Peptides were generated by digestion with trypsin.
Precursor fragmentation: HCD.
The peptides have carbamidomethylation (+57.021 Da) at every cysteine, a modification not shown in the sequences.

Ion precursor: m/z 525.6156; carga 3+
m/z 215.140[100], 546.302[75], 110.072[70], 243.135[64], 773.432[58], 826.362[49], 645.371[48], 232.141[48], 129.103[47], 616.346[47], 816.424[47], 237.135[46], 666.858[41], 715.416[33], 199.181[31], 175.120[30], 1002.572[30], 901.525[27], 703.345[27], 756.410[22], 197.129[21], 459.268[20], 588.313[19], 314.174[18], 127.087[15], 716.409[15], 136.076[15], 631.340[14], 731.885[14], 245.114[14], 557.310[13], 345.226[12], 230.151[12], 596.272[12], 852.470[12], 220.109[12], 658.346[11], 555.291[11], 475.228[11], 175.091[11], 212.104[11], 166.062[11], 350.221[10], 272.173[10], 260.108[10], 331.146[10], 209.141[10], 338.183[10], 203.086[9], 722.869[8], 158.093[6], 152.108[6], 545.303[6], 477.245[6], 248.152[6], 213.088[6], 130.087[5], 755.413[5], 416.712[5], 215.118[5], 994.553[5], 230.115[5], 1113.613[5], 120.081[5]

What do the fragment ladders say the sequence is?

The 3+ precursor at m/z 525.6156 corresponds to a neutral mass of 1573.825 Da.

y series, read from the C-terminus, beginning at water plus a proton (19.018):
y1 175.120: +156.102 = R
y2 232.141: +57.021 = G
y3 345.226: +113.085 = L/I
y4 459.268: +114.042 = N
y5 546.302: +87.034 = S
y6 645.371: +99.069 = V
y7 773.432: +128.061 = Q
y8 901.525: +128.093 = K
y9 1002.572: +101.047 = T
Delta mass, final y ion to intact peptide (MH+): 572.26 = residues left unassigned

Here is the b series, read from the N-terminus and starting from a proton (1.007):
b2 243.135: +242.128 = possibly E + L/I, or K + N
b3 314.174: +71.039 = A

Joining the ladders at b 314.174 and y 1002.572: 259.09 = possibly C(+57.02) + V, or M + Q

What the steps support is <242.128>A<259.09>TKQVSNLGR; they leave the rest open. L is written for L/I.

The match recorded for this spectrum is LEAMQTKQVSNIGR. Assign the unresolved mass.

242.128 Da is LE, whose residues add up to 242.127.
259.09 Da is MQ, whose residues add up to 259.099.
Total: 1573.825 Da calculated, 1573.825 Da from the precursor.

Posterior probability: 99%
Annotated peaks: a2 at 215.140 | y5 at 546.302 | b2 at 243.135 | y7 at 773.432 | y6 at 645.371 | y2 at 232.141 | y12++ at 666.858 | y1 at 175.120 | y9 at 1002.572 | y8 at 901.525 | y7-NH3 at 756.410 | y4 at 459.268 | b3 at 314.174 | y11++ at 631.340 | y10-NH3++ at 557.310 | y3 at 345.226 | int. TK at 230.151 | y12-NH3++ at 658.346 | int. AM-CO at 175.091 | int. QT-H2O at 212.104 | int. MQ at 260.108 | int. AMQ at 331.146 | int. AM at 203.086 | y13-NH3++ at 722.869 | y1-NH3 at 158.093 | y7-H2O at 755.413 | int. QT at 230.115 | y10-NH3 at 1113.613